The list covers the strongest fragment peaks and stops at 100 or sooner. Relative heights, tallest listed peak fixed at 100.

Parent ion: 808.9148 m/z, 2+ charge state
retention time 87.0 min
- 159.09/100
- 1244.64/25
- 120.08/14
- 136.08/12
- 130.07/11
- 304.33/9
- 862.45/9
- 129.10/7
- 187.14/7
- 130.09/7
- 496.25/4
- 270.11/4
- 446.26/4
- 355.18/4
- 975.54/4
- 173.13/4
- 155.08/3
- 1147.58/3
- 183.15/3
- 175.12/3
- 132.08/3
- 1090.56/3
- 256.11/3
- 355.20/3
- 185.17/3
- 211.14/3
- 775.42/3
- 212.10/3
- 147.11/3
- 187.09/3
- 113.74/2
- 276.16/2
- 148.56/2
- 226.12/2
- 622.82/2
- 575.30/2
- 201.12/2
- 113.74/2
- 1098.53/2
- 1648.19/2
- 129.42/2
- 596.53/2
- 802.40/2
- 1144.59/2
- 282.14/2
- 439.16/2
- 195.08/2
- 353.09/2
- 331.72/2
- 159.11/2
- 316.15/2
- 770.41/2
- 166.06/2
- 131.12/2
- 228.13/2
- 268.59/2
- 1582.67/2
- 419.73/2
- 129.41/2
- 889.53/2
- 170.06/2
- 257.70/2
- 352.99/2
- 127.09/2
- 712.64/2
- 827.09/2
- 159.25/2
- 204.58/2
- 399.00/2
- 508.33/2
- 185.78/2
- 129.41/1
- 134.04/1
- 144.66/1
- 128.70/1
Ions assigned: 147.11 -> y1; 276.16 -> y2; 446.26 -> y4; 575.30 -> y5; 775.42 -> y7; 862.45 -> y8; 975.54 -> y9; 1090.56 -> y10; 1147.58 -> y11; 1244.64 -> y12; 622.82 -> y12(2+); 129.10 -> y1-H2O; 130.09 -> y1-NH3; 355.18 -> b3-H2O; 159.11 -> a2; 127.09 -> internal PG-CO; 155.08 -> internal PG; 173.13 -> internal LS-CO; 201.12 -> internal LS; 270.11 -> internal PGD; 316.15 -> internal DLS; 159.09 -> immonium W
Possible sequences:
- VSWPGDLSSLEGLEK	99%
Calculated monoisotopic mass: 1615.8094 Da; Error: +3.5 ppm; Matched intensity: 56%; Cleavages seen: 10 of 14; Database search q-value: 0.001; Order not shown by the fragments: V1-W3, S9-L10, G12-L13

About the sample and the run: The proteins had been digested by trypsin. Instrument used: Q Exactive.